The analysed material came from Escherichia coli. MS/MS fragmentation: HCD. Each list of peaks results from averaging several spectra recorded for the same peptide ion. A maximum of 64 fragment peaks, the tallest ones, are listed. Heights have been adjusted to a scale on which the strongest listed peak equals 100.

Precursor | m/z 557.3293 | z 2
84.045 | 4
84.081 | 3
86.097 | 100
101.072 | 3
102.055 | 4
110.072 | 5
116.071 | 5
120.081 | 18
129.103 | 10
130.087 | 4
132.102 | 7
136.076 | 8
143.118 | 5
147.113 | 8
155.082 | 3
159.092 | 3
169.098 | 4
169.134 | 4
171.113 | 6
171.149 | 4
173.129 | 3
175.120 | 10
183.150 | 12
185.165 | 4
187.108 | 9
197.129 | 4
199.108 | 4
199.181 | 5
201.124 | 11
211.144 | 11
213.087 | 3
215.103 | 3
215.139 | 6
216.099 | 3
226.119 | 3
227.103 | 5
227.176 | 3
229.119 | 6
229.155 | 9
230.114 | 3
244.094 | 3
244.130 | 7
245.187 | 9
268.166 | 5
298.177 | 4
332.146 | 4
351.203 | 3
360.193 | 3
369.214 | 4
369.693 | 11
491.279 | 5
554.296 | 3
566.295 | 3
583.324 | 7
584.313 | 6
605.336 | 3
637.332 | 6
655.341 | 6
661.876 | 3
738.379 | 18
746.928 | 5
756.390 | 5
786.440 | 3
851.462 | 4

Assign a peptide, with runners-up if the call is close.
TPVASQATLLL
Estimated confidence: 0.99

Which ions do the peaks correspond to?
| m/z | ion |
|---|---|
| 84.045 | imm. Q-NH3 |
| 86.097 | imm. L/I |
| 101.072 | imm. Q |
| 132.102 | y1 |
| 169.134 | internal PV-CO |
| 171.113 | a2 |
| 197.129 | internal PV |
| 199.108 | b2 |
| 215.139 | internal TL |
| 216.099 | internal SQ |
| 227.176 | y2-H2O |
| 245.187 | y2 |
| 268.166 | internal PVA |
| 298.177 | b3 |
| 351.203 | b4-H2O |
| 369.214 | b4 |
| 554.296 | internal PVASQA |
| 566.295 | b6-H2O |
| 637.332 | b7-H2O |
| 655.341 | b7 |
| 738.379 | b8-H2O |
| 756.390 | b8 |
| 851.462 | b9-H2O |

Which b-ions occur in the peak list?
b2, b3, b4, b7 and b8.

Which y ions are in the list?
y1 and y2.

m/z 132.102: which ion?
The ion at m/z 132.102 is y1, corresponding to the last residue (L), charge 1+.